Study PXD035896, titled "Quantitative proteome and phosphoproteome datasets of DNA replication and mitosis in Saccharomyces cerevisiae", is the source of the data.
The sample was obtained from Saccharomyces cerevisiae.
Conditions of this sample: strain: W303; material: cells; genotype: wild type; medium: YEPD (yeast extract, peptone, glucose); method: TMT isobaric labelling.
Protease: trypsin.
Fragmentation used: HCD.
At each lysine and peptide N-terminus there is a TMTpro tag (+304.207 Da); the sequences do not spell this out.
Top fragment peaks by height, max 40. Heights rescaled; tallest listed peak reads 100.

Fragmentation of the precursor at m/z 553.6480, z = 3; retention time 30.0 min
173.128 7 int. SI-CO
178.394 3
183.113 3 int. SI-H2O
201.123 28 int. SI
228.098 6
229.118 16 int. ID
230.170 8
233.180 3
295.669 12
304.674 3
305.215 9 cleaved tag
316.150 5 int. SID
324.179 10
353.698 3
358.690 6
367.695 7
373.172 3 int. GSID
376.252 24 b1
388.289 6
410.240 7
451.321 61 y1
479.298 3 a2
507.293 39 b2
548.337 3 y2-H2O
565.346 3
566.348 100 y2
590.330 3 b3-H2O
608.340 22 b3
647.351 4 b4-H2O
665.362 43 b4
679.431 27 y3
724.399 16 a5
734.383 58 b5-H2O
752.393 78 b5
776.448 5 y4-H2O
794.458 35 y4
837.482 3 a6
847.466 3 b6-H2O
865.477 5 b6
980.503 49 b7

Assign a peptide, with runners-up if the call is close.
#1 AMTGSIDLDK [confident]

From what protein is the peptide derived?
Pre-mRNA polyadenylation factor FIP1 (FIP1, P45976), residues 159 to 168.